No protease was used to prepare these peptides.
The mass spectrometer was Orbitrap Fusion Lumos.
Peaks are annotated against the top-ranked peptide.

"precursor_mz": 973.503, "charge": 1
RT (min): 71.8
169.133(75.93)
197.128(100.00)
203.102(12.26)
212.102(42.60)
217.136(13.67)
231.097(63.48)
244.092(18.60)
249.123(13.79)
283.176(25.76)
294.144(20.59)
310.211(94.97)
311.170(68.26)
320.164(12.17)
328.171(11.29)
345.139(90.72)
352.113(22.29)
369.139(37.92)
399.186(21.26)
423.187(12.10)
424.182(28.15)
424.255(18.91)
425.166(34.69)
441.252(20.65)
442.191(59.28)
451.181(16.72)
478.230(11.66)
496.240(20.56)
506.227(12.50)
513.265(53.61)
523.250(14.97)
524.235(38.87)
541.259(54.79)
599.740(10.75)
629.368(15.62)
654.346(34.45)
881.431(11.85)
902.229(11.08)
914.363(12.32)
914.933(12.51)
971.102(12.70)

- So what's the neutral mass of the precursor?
  Taking the proton mass 1.00728 off the m/z and then multiplying by 1 gives 972.496 Da.

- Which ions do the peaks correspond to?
  int. PVI at 310.211, b3 at 345.139, int. NPV at 311.170, b2 at 231.097, b4 at 442.191, b5 at 541.259, a5 at 513.265, b5-NH3 at 524.235, b4-NH3 at 425.166, b6 at 654.346, b4-H2O at 424.182, int. PVIM at 441.252, int. NPVI at 424.255, y6 at 629.368, b5-H2O at 523.250, a2 at 203.102, y3 at 320.164

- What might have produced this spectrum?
  TENPVIMGL
Reliability: 99%
Lower-ranked matches: none